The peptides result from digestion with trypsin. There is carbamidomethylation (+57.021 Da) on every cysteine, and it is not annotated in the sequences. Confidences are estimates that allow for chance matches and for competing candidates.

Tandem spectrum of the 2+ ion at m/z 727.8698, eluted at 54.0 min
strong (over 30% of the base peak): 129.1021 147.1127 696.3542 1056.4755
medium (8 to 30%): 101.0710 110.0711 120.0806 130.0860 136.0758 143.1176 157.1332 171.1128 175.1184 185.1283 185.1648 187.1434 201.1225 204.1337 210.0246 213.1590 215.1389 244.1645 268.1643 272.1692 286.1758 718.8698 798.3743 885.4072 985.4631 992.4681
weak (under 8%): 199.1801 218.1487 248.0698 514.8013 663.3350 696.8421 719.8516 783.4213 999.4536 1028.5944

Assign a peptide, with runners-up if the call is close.
LATLGNSAGM[+15.9949]YGGVK (almost certain)

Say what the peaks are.
- 147.1127: y1
- 798.3743: y8
- 885.4072: y9
- 999.4536: y10
- 1056.4755: y11
- 185.1283: b2
- 286.1758: b3
- 129.1021: y1-H2O
- 130.0860: y1-NH3
- 268.1643: b3-H2O
- 157.1332: a2
- 718.8698: p-H2O++
- 136.0758: Imm-Y

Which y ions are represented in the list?
y1, y8, y9, y10 and y11.

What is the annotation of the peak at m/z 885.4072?
For m/z 885.4072, the assignment is y9: the last 9 residues (SAGMYGGVK), charge 1+.